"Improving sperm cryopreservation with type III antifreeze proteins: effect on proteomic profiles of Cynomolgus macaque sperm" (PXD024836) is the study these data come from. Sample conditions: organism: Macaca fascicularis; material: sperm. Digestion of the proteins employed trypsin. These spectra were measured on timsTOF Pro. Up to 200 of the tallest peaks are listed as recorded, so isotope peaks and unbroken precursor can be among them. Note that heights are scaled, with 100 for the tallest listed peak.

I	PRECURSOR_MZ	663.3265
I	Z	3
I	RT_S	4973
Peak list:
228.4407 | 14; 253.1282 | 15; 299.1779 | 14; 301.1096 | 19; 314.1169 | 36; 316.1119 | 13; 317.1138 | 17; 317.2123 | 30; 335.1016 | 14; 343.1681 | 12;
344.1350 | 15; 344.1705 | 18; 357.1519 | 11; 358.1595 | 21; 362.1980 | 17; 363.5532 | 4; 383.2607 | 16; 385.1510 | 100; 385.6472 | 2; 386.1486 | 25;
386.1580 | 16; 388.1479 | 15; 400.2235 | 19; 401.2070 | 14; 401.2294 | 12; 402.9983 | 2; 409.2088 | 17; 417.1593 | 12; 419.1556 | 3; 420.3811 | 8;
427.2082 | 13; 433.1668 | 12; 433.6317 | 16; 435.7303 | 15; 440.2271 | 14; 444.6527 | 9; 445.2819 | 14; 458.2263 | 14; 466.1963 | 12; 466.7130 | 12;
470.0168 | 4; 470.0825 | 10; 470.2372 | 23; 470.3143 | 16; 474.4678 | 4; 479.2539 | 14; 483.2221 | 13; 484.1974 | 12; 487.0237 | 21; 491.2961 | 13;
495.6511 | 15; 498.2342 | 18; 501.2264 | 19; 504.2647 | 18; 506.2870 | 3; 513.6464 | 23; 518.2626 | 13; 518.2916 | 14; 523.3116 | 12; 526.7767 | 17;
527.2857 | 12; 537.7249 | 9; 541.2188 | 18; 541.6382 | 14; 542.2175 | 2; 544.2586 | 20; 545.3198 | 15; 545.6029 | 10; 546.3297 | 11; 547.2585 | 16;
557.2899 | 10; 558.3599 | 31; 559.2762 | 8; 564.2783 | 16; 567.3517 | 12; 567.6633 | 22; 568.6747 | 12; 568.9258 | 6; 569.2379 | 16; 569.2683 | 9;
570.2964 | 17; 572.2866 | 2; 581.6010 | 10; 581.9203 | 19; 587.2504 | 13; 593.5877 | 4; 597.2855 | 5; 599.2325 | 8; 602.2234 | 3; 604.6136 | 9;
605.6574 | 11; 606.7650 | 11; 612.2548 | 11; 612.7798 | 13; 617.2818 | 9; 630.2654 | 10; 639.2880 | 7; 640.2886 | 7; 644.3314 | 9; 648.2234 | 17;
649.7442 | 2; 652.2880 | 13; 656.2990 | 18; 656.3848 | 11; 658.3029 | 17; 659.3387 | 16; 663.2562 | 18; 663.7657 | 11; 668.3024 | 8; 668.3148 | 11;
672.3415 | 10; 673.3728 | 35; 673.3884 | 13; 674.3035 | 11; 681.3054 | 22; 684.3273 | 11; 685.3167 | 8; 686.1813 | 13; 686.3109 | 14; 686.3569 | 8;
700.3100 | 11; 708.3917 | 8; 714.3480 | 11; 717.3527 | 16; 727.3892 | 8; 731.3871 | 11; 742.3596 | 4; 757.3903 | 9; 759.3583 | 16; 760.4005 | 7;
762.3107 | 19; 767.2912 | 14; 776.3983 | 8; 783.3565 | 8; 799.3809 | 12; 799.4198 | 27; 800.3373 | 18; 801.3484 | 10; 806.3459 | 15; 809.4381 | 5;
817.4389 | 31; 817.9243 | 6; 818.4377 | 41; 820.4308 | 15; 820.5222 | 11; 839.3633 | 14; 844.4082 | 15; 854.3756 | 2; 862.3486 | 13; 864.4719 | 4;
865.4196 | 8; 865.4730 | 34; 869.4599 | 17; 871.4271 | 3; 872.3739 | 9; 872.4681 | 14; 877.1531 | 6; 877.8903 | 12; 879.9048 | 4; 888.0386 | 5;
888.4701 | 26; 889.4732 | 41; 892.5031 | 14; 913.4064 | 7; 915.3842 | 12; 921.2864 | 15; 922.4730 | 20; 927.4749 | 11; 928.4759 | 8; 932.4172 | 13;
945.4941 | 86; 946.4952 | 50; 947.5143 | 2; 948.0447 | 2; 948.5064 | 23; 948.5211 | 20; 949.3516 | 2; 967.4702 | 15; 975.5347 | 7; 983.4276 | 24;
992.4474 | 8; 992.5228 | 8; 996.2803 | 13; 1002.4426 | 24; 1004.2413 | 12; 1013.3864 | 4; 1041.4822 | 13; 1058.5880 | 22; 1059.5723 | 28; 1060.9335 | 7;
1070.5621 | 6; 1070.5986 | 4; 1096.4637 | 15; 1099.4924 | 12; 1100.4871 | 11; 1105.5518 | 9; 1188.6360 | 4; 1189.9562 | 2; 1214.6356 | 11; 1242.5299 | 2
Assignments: 317.2123 [y3 +GIK]; 445.2819 [y4 +Q]; 558.3599 [y5 +L]; 673.3884 [y6 +D]; 817.4389 [y8 +GS]; 888.4701 [y9 +A]; 945.4941 [y10 +G]; 1058.5880 [y11 +L]; 314.1169 [b3 +C[Pyro-carbamidomethyl]IG]; 385.1510 [b4 +A]; 498.2342 [b5 +I]; 569.2683 [b6 +A]; 700.3100 [b7 +M]; 799.4198 [y8-H2O]; 400.2235 [y8-H2O++]; 435.7303 [y9-H2O++]; 927.4749 [y10-H2O]; 783.3565 [b8-H2O]; 386.1580 [b4 13C]; 928.4759 [y10-H2O 13C]; 946.4952 [y10 13C]
Assignment: C[Pyro-carbamidomethyl]IGAIAMTELGAGSDLQGIK
Confidence in the match: moderate
Observed mass: 1986.958 Da